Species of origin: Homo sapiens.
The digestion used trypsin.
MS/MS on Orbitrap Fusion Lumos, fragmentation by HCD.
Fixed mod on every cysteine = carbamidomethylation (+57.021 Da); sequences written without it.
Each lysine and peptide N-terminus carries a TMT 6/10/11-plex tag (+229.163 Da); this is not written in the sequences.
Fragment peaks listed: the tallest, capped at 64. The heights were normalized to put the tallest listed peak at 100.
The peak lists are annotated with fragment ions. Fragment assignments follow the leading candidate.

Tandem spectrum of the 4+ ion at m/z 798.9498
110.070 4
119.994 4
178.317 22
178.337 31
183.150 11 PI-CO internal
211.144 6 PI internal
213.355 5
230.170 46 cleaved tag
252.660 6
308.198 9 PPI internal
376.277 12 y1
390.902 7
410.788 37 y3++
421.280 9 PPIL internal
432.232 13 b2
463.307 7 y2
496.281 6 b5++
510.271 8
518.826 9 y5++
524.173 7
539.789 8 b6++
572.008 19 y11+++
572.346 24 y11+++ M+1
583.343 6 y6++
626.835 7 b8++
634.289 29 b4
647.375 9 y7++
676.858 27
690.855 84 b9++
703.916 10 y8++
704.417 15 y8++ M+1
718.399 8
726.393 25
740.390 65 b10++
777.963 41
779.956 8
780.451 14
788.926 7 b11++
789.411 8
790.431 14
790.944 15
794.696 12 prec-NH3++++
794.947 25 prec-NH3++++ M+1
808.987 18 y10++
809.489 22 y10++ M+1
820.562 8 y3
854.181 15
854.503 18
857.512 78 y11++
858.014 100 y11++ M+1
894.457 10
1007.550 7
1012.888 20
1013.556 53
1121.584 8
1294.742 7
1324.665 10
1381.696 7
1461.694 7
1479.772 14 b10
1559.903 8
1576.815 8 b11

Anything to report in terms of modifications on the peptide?
No modification to report.

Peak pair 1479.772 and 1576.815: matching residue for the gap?
The peaks are 97.043 apart, matching proline (P) with residue mass 97.053.

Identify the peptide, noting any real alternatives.
SDSDKSSSQVPPILQETDKSK (near certain, 99%)

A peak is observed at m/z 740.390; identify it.
The annotation at m/z 740.390 is b10++, which stands for the first 10 residues (SDSDKSSSQV), charge 2+.

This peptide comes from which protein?
Protein LYRIC (MTDH, Q86UE4), residues 527 to 547.

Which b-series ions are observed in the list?
b2, b4, b5, b6, b8, b9, b10 and b11.